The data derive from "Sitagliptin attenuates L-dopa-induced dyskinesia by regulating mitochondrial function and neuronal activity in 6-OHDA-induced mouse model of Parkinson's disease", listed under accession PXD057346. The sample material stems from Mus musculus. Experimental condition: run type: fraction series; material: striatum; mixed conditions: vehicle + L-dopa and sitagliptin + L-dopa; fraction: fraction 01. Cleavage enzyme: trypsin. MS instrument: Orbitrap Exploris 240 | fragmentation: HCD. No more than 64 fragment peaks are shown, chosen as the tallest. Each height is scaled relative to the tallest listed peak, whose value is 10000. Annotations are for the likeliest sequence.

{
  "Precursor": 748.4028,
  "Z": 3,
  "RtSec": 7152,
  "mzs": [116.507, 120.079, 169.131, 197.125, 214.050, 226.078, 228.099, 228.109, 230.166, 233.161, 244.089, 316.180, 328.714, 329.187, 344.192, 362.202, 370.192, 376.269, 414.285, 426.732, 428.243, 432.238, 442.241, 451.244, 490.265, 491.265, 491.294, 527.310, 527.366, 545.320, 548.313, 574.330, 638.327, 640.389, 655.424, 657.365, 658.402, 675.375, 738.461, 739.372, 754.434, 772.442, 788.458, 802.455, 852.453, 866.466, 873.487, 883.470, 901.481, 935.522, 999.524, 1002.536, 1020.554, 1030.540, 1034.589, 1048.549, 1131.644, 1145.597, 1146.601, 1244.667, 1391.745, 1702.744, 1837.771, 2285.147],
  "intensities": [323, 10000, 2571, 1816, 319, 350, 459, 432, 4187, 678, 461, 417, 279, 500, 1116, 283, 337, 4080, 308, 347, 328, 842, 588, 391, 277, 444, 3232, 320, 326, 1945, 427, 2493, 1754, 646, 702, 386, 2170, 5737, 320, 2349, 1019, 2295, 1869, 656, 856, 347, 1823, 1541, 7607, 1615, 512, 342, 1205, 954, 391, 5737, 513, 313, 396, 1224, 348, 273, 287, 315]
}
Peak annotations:
  376.269 y1 +K(tmt)
  491.294 y2 +D
  638.327 y3 +M(ox)
  739.372 y4 +T
  370.192 y4^2+
  852.453 y5 +I
  426.732 y5^2+
  999.524 y6 +F
  432.238 b1 +(tmt)-W(ox)
  545.320 b2 +L
  658.402 b3 +L
  772.442 b4 +N
  901.481 b5 +E
  1048.549 b6 +F
  1145.597 b7 +P
  1244.667 b8 +V
  1391.745 b9 +F
  574.330 y3-CH4SO
  675.375 y4-CH4SO
  788.458 y5-CH4SO
  935.522 y6-CH4SO
  1034.589 y7-CH4SO
  1131.644 y8-CH4SO
  527.310 b2-H2O
  640.389 b3-H2O
  754.434 b4-H2O
  883.470 b5-H2O
  1030.540 b6-H2O
  873.487 a5
  1020.554 a6
  169.131 internal PV-CO
  197.125 internal PV
  226.078 internal NE-H2O
  244.089 internal NE
  344.192 internal FPV
  362.202 internal FIT
  120.079 immonium F
  230.166 tag ion
  1146.601 b7 iso1
Suggested sequence: (tmt)-W(ox)LLNEFPVFITM(ox)DK(tmt), fairly high, 90%
PTMs: a TMT 6/10/11-plex tag on the N-terminus, oxidation on W1, oxidation on M12 and a TMT 6/10/11-plex tag on K14; Calculated mass: 2242.2114 Da; Precursor error: -11.0 ppm; Cleavages seen: 13 of 13; Protein: Contactin-1 (Cntn1, P12960); Protein positions: 172-185; Taxon: Mus musculus; Precursor neutral mass: 2242.187 Da; Order not fixed by the main ion series: none